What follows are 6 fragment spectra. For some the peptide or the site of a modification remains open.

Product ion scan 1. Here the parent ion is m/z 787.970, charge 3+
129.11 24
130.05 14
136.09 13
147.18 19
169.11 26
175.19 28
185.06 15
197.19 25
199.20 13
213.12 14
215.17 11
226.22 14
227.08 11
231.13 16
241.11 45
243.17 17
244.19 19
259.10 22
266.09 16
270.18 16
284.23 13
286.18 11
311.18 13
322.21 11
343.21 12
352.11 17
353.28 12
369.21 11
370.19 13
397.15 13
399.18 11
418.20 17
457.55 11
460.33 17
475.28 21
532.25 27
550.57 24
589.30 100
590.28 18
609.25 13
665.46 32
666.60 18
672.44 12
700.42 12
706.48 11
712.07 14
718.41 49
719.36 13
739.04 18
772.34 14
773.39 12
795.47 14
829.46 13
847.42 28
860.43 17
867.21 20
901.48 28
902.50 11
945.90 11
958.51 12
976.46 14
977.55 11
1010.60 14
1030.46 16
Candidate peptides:
- AGPLGGS(ph)SYEEEEEEEGGGGGER (50%)
- AGPLGGSS(ph)YEEEEEEEGGGGGER (45%)
Species: Mus musculus
Fragment assignments (first sequence): 175.19 (y1+) | 418.20 (y4+) | 475.28 (y5+) | 532.25 (y6+) | 589.30 (y7+) | 718.41 (y8+) | 847.42 (y9+) | 976.46 (y10+) | 129.11 (b2+) | 226.22 (b3+) | 286.18 (y2-H2O+) | 343.21 (y3-H2O+) | 772.34 (b9-H3PO4+) | 901.48 (b10-H3PO4+) | 136.09 (immonium Y) | 590.28 (y7+ isotope) | 719.36 (y8+ isotope) | 902.50 (b10-H3PO4+ isotope)

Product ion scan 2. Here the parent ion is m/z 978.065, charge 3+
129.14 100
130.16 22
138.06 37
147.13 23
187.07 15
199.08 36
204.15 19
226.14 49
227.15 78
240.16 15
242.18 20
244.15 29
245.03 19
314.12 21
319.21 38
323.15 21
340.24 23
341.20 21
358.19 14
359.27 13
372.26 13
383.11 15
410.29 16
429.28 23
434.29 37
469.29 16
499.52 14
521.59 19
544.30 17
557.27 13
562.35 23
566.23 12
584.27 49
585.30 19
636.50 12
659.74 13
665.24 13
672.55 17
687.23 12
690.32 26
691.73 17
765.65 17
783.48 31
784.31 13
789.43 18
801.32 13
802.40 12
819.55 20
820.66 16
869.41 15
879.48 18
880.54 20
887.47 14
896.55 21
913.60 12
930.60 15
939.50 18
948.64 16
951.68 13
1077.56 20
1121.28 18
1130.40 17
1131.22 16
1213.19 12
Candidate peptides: no peptide assigned

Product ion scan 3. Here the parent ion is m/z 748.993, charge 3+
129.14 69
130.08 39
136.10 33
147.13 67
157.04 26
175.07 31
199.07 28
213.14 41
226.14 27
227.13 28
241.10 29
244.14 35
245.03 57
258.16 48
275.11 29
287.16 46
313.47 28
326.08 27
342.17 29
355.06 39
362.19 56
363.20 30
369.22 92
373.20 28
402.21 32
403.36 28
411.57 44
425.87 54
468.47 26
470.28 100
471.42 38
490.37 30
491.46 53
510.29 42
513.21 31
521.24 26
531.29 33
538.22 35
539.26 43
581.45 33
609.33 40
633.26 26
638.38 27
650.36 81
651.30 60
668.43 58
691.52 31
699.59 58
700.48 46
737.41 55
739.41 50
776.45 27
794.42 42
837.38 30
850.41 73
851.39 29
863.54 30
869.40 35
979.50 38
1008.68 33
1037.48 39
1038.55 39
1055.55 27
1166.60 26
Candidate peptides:
- IPDSTHAQLESSSSS(ph)FESQK (45%)
- IPDSTHAQLESSSS(ph)SFESQK (25%)
- IPDSTHAQLESSS(ph)SSFESQK (15%)
- IPDSTHAQLESS(ph)SSSFESQK (5%)
Species: Mus musculus
Fragment assignments (first sequence): 147.13 (y1+) | 275.11 (y2+) | 362.19 (y3+) | 638.38 (y5+) | 979.50 (y8+) | 490.37 (y8++) | 850.41 (b8+) | 425.87 (b8++) | 129.14 (y1-H2O+) | 794.42 (y7-H3PO4+) | 1055.55 (y10-H3PO4+) | 326.08 (b3+ or b6++) | 851.39 (b8+ isotope)

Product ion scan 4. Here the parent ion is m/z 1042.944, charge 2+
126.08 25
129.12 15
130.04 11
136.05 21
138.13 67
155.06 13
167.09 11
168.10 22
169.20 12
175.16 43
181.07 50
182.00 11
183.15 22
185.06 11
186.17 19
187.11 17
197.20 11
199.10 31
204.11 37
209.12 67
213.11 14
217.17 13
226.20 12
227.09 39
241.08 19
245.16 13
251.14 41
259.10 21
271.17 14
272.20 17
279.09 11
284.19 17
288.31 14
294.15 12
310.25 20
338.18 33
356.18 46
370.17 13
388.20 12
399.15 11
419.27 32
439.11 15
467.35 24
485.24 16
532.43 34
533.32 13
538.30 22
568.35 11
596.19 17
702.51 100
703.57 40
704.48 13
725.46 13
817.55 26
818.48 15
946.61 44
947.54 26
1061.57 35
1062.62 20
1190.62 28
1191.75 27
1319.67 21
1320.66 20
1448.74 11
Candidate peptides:
- VT(ph)PEEEEEDEDGIIMIR picked at isotope +1 (99%)
Modifications: phosphorylation on T2
Species: Mus musculus
Fragment assignments: 175.16 (y1+) | 288.31 (y2+) | 419.27 (y3+) | 532.43 (y4+) | 702.51 (y6+) | 817.55 (y7+) | 946.61 (y8+) | 1061.57 (y9+) | 1190.62 (y10+) | 1319.67 (y11+) | 1448.74 (y12+) | 271.17 (y2-NH3+) | 183.15 (b2-H3PO4+) | 538.30 (b5-H3PO4+) | 533.32 (y4+ isotope) | 703.57 (y6+ isotope) | 818.48 (y7+ isotope) | 947.54 (y8+ isotope) | 1062.62 (y9+ isotope) | 1320.66 (y11+ isotope)

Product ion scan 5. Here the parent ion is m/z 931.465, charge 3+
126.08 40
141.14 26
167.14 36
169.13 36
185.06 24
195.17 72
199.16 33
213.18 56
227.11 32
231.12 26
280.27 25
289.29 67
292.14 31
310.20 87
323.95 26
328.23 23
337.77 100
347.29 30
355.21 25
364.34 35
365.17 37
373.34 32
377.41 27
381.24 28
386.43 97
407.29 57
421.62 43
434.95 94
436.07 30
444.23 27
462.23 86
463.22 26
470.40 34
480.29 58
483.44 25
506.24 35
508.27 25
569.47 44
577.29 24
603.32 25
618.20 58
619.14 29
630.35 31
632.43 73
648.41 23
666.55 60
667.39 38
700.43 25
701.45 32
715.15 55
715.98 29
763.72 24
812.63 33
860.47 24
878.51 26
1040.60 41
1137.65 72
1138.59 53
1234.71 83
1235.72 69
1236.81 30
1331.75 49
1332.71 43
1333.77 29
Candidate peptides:
- ETPAPPPSTPPPPPPPPPEIS(ph)PSTSLK (98%)
Modifications: phosphorylation on S21
Species: Mus musculus
Fragment assignments: 347.29 (y3+) | 632.43 (y6+) | 812.63 (y15++) | 231.12 (b2+) | 328.23 (b3+) | 878.51 (b9+) | 701.45 (y7-H3PO4+) | 1040.60 (y10-H3PO4+) | 1137.65 (y11-H3PO4+) | 1234.71 (y12-H3PO4+) | 213.18 (b2-H2O+) | 310.20 (b3-H2O+) | 381.24 (b4-H2O+) | 715.15 (y14-H3PO4++ or y13++) | 763.72 (y15-H3PO4++ or y14++) | 860.47 (b9-H2O+ or y17-H3PO4++)

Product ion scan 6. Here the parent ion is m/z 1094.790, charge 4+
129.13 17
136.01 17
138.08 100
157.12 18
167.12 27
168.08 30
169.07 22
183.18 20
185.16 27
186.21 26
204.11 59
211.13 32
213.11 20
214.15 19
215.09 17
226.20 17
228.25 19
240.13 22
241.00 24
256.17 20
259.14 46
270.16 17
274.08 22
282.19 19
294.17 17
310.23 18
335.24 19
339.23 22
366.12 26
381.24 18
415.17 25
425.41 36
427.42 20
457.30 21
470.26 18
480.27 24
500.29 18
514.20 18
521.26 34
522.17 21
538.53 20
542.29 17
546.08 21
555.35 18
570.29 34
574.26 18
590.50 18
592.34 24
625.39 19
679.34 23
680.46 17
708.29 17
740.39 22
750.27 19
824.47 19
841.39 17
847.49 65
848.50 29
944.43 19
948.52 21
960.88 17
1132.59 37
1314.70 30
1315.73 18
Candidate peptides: no peptide assigned

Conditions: The sample analysed here came from Mus musculus. Measurements were performed with Orbitrap Fusion Lumos as the instrument. Expect fragment mass errors of up to 0.5 m/z.